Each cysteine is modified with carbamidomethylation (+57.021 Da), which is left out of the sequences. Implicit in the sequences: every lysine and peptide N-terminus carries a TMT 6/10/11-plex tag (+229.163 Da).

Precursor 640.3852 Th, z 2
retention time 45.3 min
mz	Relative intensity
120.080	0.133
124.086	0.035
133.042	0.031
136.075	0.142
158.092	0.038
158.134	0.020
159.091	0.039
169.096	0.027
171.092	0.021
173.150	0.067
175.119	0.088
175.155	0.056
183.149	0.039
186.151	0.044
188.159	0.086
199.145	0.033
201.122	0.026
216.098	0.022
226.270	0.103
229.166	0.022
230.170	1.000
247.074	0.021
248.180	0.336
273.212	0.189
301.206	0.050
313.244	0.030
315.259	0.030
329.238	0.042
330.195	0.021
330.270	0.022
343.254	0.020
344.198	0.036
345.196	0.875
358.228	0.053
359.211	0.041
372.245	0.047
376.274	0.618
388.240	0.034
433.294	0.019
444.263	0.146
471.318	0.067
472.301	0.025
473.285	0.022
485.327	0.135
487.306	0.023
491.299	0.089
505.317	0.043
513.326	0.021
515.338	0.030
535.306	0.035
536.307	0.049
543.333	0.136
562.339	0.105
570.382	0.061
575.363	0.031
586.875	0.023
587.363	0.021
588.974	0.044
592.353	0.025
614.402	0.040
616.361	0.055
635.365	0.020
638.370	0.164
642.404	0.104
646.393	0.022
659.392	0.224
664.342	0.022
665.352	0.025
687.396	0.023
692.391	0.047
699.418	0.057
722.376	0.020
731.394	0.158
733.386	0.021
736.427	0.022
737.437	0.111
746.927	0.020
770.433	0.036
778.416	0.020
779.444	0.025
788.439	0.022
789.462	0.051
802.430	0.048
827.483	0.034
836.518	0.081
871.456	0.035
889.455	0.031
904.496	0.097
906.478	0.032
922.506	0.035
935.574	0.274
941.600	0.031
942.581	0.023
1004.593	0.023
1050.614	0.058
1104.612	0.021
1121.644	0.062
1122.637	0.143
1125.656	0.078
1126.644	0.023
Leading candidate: N(+0.98)VVVFDK, 0.99
Modified residues: deamidation on N1
Formula: C54[13C]8H100N10[15N]2O16
Calculated mass: 1278.7589 Da
Share of listed intensity explained: 48%
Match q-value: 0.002
Precursor neutral mass: 1278.756 Da
Order taken from the database: none
What each peak is: 376.274 -> y1, 491.299 -> y2, 638.370 -> y3, 737.437 -> y4, 935.574 -> y6, 345.196 -> b1, 444.263 -> b2, 543.333 -> b3, 642.404 -> b4, 789.462 -> b5, 904.496 -> b6, 515.338 -> a3, 614.402 -> a4, 120.080 -> immonium F, 230.170 -> cleaved tag

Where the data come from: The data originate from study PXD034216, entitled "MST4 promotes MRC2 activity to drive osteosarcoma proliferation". The biological material was derived from Homo sapiens. The digestion used trypsin. For these measurements the instrument was Orbitrap Fusion and fragmentation was done by HCD.